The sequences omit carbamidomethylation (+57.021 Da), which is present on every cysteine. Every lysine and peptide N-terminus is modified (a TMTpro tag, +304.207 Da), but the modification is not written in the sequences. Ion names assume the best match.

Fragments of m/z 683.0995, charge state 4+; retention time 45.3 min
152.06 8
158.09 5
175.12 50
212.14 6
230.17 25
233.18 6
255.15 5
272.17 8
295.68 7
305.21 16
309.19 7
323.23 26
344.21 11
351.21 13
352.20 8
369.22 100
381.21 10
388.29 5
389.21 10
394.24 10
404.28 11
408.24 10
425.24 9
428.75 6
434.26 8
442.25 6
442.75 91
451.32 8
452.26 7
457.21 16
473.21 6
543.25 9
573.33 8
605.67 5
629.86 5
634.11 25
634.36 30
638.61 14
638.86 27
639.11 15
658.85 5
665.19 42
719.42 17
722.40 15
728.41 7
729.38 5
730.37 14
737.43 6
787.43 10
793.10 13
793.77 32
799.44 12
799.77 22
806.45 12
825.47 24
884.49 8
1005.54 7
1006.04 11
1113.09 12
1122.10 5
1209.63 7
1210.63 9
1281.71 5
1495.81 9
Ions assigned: y(3) 369.22; b(5)-H3PO4^2+ 442.75; y(1) 175.12; y(13)-H3PO4^2+ 825.47; y(7)-H2O 719.42; cleaved tag 305.21; y(3)-H2O 351.21; y(8)-H3PO4 806.45; b(3)^2+ 344.21; b(4)^2+ 408.24; b(1) 434.26; b(2)-NH3 573.33; y(3)-NH3 352.20; b(5)-H3PO4 884.49; y(2) 272.17; b(2)^2+ 295.68; y(4)-H2O 452.26; y(7) 737.43; y(1)-NH3 158.09; y(2)-NH3 255.15
Hits:
* ERPQS(+79.97)PGKQES(+79.97)PGITPPR	55%
* ERPQS(+79.97)PGKQESPGIT(+79.97)PPR	40%
The fragments leave the site open.
Taxon: Mus musculus
Observed mass: 2728.369 Da

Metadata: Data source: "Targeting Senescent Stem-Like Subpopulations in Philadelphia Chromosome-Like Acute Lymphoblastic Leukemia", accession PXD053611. The specimen is from Mus musculus. Digestion of the proteins employed trypsin. The spectra come from Q Exactive HF, and fragmentation was by HCD.